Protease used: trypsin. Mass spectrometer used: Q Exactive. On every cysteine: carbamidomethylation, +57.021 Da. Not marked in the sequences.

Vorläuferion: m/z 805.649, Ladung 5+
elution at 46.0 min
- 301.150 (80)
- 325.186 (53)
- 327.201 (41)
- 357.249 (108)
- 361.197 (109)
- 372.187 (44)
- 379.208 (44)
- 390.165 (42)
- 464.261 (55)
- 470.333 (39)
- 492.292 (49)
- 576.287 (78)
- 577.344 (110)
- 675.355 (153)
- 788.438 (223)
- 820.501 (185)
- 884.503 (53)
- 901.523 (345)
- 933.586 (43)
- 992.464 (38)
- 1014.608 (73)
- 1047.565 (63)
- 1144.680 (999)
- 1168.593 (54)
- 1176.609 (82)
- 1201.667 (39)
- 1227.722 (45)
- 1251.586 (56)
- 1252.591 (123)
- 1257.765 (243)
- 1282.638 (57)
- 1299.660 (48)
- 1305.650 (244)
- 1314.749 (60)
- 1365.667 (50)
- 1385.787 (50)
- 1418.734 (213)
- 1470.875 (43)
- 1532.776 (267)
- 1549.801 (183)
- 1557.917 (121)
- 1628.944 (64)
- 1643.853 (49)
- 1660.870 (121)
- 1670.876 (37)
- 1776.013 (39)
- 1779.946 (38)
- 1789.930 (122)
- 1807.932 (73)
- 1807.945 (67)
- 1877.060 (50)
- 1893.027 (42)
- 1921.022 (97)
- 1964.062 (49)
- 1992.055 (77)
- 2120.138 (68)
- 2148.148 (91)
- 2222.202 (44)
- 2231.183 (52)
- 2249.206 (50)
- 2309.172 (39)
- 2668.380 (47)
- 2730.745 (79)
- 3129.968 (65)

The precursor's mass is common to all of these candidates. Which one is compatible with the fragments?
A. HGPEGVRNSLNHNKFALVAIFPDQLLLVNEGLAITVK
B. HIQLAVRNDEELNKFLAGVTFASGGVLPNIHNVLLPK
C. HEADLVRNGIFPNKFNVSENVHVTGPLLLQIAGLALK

Final answer: B, HIQLAVRNDEELNKFLAGVTFASGGVLPNIHNVLLPK. b and y ions matched in the spectrum: 0 for A, 25 for B and 2 for C.

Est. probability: 99%
Peak annotations: 301.150 int. SGGV; 325.186 int. LPN; 327.201 int. NVL; 357.249 y3; 361.197 b3-H2O; 379.208 b3; 464.261 int. IHNV; 470.333 y4; 492.292 b4; 576.287 int. PNIHN; 675.355 int. PNIHNV; 820.501 y7; 933.586 y8; 1047.565 b9; 1144.680 y10; 1176.609 b10; 1257.765 y11; 1305.650 b11; 1418.734 b12; 1470.875 y14; 1532.776 b13; 1557.917 y15; 1628.944 y16; 1643.853 b14-NH3; 1660.870 b14; 1776.013 y17; 1779.946 a15; 1789.930 b15-H2O; 1807.945 b15; 1877.060 y18; 1893.027 a16; 1921.022 b16; 1964.062 a17; 1992.055 b17; 2148.148 b19; 2231.183 b20-H2O; 2249.206 b20; 2668.380 b25